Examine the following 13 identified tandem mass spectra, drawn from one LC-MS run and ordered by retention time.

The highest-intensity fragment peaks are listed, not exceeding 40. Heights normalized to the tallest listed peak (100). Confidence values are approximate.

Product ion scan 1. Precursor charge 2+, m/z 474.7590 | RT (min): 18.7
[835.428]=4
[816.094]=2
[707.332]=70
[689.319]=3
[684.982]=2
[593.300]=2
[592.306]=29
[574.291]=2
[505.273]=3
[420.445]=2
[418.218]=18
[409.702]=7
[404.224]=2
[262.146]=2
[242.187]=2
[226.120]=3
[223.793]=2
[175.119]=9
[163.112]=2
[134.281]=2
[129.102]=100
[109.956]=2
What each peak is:
707.33,y7
592.31,y6
418.22,y8^2
175.12,y1
409.70,y8-17^2
835.43,y8
505.27,y5
689.32,y7-18
404.22,y4
574.29,y6-18
242.19,b2
Candidate: IKDSTAASR
Match confidence: 0.99
Other candidates: none found
Formula: C38H69N13O15 | Calculated monoisotopic mass: 947.5036 Da | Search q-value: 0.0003 | Source protein: Phosphatidylinositol-binding clathrin assembly protein (PICALM, Q13492) | Protein positions: 290-298 | Residues the ladder does not order: A6-S8

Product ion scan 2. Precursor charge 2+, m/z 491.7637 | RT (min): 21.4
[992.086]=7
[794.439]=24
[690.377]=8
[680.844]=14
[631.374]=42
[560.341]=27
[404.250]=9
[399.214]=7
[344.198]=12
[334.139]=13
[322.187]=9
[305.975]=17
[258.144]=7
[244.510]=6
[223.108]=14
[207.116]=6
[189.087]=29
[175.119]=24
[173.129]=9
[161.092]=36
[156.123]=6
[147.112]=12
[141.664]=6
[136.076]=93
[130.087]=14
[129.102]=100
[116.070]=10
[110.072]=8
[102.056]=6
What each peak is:
129.10,y1-18
136.08,imm. Y
631.37,y6
161.09,a2
189.09,b2
560.34,y5
794.44,y7
130.09,y1-17
334.14,b3-18
147.11,y1
404.25,y3
258.14,y2-18
102.06,imm. E
Candidate: TSYAGVKEK
Match confidence: 0.99
Other candidates: none found
Formula: C43H71N11O15 | Calculated monoisotopic mass: 981.5131 Da | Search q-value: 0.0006 | Source protein: Ectonucleoside triphosphate diphosphohydrolase 1 (ENTPD1, P49961) | Protein positions: 399-407 | Residues the ladder does not order: T1-S2, G5-V6, K7-E8

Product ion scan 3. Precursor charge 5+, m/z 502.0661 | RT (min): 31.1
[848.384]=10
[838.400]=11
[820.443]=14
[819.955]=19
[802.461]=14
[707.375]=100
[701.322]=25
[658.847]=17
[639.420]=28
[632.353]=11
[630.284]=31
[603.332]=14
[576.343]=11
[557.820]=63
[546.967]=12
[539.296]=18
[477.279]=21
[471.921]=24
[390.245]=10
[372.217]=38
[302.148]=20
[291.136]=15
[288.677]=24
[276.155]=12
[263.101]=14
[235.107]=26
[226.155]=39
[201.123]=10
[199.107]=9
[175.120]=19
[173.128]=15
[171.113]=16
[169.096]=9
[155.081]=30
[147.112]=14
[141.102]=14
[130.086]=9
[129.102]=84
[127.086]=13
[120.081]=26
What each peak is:
707.38,y13^2
557.82,y10^2
226.16,internal PK
372.22,y10^3
155.08,internal PG
471.92,y13^3
288.68,y5^2
477.28,y4
175.12,y1
819.96,y15^2
658.85,y12^2
171.11,a2
141.10,internal PA-28
127.09,internal PG-28
546.97,y15^3
576.34,y5
390.25,y3
199.11,b2
169.10,internal PA
Candidate: TPDGNKSPAPKPSDLRPGDVSSKR
Match confidence: 0.90
Other candidates: none found
Formula: C105H176N34O37 | Calculated monoisotopic mass: 2505.2936 Da | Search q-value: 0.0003 | Source protein: Caldesmon (CALD1, Q05682) | Protein positions: 753-776 | Residues the ladder does not order: T1-P2, D3-A9, P10-K11, S13-D14, L15-D19, S22-K23

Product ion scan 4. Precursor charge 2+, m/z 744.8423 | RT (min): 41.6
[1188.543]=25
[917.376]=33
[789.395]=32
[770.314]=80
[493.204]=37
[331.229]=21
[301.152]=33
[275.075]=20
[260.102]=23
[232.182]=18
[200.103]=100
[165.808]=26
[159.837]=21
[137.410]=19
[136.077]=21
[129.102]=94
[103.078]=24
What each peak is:
200.10,b2
129.10,y1-18
770.31,y6
493.20,y4
301.15,b3
917.38,y7
1188.54,y10
136.08,imm. Y
Candidate: AQTASLFYNC(+57.02)EGK
Match confidence: 0.90
Other candidates: none found
Formula: C64H97N17O22S | Calculated monoisotopic mass: 1487.6715 Da | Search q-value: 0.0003 | Source protein: Translation factor GUF1, mitochondrial (GUF1, Q8N442) | Protein positions: 120-132 | Residues the ladder does not order: A1-Q2, A4-L6, Y8-N9, C10-K13

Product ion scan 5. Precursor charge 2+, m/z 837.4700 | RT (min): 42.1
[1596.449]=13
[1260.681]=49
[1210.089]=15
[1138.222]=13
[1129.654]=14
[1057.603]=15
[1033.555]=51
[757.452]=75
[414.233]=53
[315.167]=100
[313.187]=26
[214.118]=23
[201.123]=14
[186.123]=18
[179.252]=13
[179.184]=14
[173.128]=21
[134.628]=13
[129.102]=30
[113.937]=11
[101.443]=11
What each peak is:
315.17,b3
757.45,y8
414.23,b4
1033.56,y10
1260.68,y12
129.10,y1-18
313.19,internal VNV
214.12,internal VN
173.13,a2
186.12,y2-18
201.12,b2
Candidate: TVNVVQFEPSKGAIGK
Match confidence: 0.90
Other candidates: none found
Formula: C75H124N20O23 | Calculated monoisotopic mass: 1672.9148 Da | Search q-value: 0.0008 | Source protein: Glycine--tRNA ligase (GARS1, P41250) | Protein positions: 491-506 | Residues the ladder does not order: T1-V2, V5-Q6, F7-E8, P9-K16

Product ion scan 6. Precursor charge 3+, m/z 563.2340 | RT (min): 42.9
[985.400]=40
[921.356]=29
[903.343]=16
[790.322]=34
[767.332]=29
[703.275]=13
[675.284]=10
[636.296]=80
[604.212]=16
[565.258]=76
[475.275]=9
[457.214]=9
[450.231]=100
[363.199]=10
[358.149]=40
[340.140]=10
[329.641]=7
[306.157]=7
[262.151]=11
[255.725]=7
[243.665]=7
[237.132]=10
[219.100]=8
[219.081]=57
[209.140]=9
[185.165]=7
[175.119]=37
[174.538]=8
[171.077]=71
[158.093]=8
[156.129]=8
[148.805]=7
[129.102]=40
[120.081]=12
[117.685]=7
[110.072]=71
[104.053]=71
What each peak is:
450.23,y4
636.30,y6
565.26,y5
110.07,imm. H
104.05,imm. M
219.08,a2
985.40,y9
358.15,internal GYH
175.12,y1
790.32,b7
767.33,y7
921.36,b8
903.34,b8-18
604.21,b5
703.28,b6
262.15,y2
237.13,internal HV
363.20,y3
209.14,internal HV-28
158.09,y1-17
Candidate: DMGYHVSMMADSTSR
Match confidence: 0.99
Other candidates: none found
Formula: C67H106N20O25S3 | Calculated monoisotopic mass: 1686.6800 Da | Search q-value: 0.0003 | Source protein: V-type proton ATPase catalytic subunit A (ATP6V1A, P38606) | Protein positions: 339-353 | Residues the ladder does not order: D1-H5

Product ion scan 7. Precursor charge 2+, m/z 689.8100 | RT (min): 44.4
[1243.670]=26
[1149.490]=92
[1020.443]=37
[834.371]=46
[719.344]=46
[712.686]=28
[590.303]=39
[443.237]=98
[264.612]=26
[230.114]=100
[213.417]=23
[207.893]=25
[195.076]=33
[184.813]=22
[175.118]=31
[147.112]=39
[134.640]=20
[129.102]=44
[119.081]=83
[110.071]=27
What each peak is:
230.11,b2
443.24,y4
1149.49,y9
834.37,y7
719.34,y6
590.30,y5
1020.44,y8
175.12,y1
Candidate: TQEWDEFPNGR
Match confidence: 0.90
Other candidates: none found
Formula: C60H83N17O21 | Calculated monoisotopic mass: 1377.5949 Da | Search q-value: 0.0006 | Source protein: Methylenetetrahydrofolate reductase (NADPH) (MTHFR, P42898) | Protein positions: 378-388 | Residues the ladder does not order: T1-Q2, P8-G10

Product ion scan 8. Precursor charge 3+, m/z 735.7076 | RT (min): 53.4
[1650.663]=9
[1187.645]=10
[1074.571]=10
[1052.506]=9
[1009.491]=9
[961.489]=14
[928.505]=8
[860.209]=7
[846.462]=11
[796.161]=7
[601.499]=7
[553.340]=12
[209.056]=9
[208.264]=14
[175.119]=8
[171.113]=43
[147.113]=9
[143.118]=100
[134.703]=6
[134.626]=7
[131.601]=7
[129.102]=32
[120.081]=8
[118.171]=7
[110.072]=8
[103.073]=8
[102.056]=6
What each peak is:
143.12,a2
171.11,b2
129.10,y1-18
961.49,y8
846.46,y7
1074.57,y9
1187.65,y10
147.11,y1
1009.49,y18-17^2
102.06,imm. E
Candidate: AVENGSEALM(+15.99)ILDDQTNKLK
Match confidence: 0.90
Other candidates: none found
Formula: C92H157N25O35S | Calculated monoisotopic mass: 2204.0995 Da | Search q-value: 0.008 | Source protein: Disabled homolog 2 (DAB2, P98082) | Protein positions: 188-207 | Residues the ladder does not order: A1-V2, E3-M10, D14-L19

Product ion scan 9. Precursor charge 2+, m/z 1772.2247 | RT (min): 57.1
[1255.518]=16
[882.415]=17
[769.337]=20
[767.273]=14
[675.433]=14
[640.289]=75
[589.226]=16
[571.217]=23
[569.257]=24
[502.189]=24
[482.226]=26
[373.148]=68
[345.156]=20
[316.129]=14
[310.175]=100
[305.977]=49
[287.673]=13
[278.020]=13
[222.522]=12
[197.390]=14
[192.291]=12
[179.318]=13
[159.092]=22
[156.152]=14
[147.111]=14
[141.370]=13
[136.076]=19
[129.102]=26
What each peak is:
310.18,y2
640.29,y6
373.15,b3
482.23,y4
129.10,y1-18
502.19,b4
569.26,y5
571.22,b5-18
159.09,imm. W
769.34,y7
345.16,a3
136.08,imm. Y
882.42,y8
1255.52,b10-18
589.23,b5
316.13,internal WE
147.11,y1
Candidate: (+42.01)-SGWESYYKTEGDEEAEEEQEENLEASGDYK
Match confidence: 0.90
Other candidates: none found
Formula: C150H211N35O65 | Calculated monoisotopic mass: 3542.4281 Da | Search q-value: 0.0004 | Source protein: X-ray repair cross-complementing protein 6 (XRCC6, P12956) | Protein positions: 2-31 | Residues the ladder does not order: S1-W3, Y6-N22, G27-D28

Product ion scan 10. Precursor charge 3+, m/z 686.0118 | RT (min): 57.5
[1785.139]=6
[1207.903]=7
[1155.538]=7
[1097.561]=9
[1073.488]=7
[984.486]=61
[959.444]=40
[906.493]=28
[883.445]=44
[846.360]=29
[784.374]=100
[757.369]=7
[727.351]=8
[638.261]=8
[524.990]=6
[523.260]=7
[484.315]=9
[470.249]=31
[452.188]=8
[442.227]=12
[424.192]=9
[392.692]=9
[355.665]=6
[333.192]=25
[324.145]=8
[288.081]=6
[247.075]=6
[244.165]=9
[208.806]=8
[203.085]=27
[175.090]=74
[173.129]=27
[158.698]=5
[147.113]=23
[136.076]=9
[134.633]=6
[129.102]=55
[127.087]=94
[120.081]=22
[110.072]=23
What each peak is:
784.37,y6
175.09,a2
984.49,y8
129.10,y1-18
883.45,y7
959.44,b9
470.25,y3
846.36,b8
203.09,b2
333.19,y2
147.11,y1
110.07,imm. H
442.23,y7^2
484.32,internal KELL
392.69,y6^2
1097.56,y9
727.35,y5
324.15,internal HW
452.19,internal GQEH
355.67,y5-17^2
288.08,internal DDG
247.08,internal MD
Candidate: AMDDGVKELLTVGQEHWK
Match confidence: 0.99
Other candidates: none found
Formula: C90H142N24O29S | Calculated monoisotopic mass: 2055.0095 Da | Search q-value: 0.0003 | Source protein: Sorting nexin-9 (SNX9, Q9Y5X1) | Protein positions: 408-425 | Residues the ladder does not order: A1-M2, D3-E8, Q14-E15

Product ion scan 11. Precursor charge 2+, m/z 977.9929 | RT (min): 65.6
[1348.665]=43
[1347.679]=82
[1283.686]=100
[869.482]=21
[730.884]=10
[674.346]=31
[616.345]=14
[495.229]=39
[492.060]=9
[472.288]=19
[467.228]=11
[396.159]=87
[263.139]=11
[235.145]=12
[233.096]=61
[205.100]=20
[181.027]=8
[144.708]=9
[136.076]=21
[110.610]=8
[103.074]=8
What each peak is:
1283.69,y13-64
396.16,b3
1347.68,y13
233.10,b2
495.23,b4
674.35,y13^2
869.48,y9
136.08,imm. Y
205.10,a2
472.29,y4
616.35,y6
235.15,internal YV-28
263.14,internal YV
730.88,y14^2
Candidate: TMYVLPFSM(+15.99)GPVGSPLSR
Match confidence: 0.90
Other candidates: none found
Formula: C88H139N21O25S2 | Calculated monoisotopic mass: 1953.9692 Da | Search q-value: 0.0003 | Source protein: Phosphoenolpyruvate carboxykinase [GTP], mitochondrial (PCK2, Q16822) | Protein positions: 156-173 | Residues the ladder does not order: T1-M2, P6-M9, G10-V12, G13-S14, P15-R18

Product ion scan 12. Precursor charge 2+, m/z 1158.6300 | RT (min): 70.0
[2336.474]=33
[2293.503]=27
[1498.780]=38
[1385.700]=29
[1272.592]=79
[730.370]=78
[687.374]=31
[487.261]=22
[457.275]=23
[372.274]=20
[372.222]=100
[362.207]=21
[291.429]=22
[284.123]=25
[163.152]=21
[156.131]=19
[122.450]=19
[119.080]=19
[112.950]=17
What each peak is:
372.22,y3
730.37,y7
1498.78,y14
687.37,b6-18
1385.70,y13
457.28,b4-18
362.21,b3
Candidate: IFTLETILISNNQVGSVDPQK
Match confidence: 0.90
Other candidates: none found
Formula: C103H170N26O34 | Calculated monoisotopic mass: 2315.2373 Da | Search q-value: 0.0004 | Source protein: Leucine-rich repeat-containing protein 40 (LRRC40, Q9H9A6) | Protein positions: 517-537 | Residues the ladder does not order: I1-T3, L4-I7, I9-V14, G15-D18, P19-K21

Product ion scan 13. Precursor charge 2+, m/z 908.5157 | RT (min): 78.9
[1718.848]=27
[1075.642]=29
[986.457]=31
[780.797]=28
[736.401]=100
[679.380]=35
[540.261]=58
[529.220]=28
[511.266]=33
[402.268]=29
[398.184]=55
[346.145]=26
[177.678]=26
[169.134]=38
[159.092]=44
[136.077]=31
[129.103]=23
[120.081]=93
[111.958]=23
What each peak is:
736.40,y8
159.09,imm. W
679.38,y7
511.27,internal PWNI
136.08,imm. Y
1075.64,y11
402.27,y4
529.22,b4
129.10,y1-18
Candidate: MPWNIVLLLGGGYALAK
Match confidence: 0.90
Other candidates: none found
Formula: C87H138N20O20S | Calculated monoisotopic mass: 1815.0117 Da | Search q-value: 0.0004 | Source protein: Solute carrier family 13 member 2 (SLC13A2, Q13183) | Protein positions: 417-433 | Residues the ladder does not order: M1-N4, I5-V6, G11-Y13, A14-K17

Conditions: The analysed material came from Homo sapiens. Sample conditions: run type: fraction series; material: kidney cortex biopsy, pooled; fraction: gel slice 10. Protease: trypsin. Measurements were performed with Q Exactive HF as the instrument.